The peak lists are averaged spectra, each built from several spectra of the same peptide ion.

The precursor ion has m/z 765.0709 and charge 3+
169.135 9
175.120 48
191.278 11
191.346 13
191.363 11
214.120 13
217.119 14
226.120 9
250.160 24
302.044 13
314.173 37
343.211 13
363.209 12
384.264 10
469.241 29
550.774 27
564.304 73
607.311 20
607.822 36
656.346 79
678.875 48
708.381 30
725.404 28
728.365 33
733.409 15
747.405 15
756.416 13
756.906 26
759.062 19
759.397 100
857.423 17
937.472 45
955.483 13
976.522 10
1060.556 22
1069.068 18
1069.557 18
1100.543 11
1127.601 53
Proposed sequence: RVHAQVMDYLANGIPERPAR (90%)
Mods: none; Chemical formula: C99H161N33O28S; Calculated mass: 2292.1910 Da; Matched intensity: 53%; Backbone bonds with an ion: 9 of 19; Stretches of unproven order: V2-D8, A11-G13, P15-E16, P18-A19
Fragment ions: y1 = 175.12 | y4^2 = 250.16 | y3 = 343.21 | y6^2 = 363.21 | b8^2 = 469.24 | b9^2 = 550.77 | b10^2 = 607.31 | y12^2 = 678.88 | y6-17 = 708.38 | y6 = 725.40 | b13^2 = 728.37 | p-18^3 = 759.06 | p-17^3 = 759.40 | b8 = 937.47 | y19-17^2 = 1060.56 | y19^2 = 1069.07 | y19^2+i = 1069.56 | b9 = 1100.54

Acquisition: Species of origin: Escherichia coli. How were the ions fragmented? By HCD.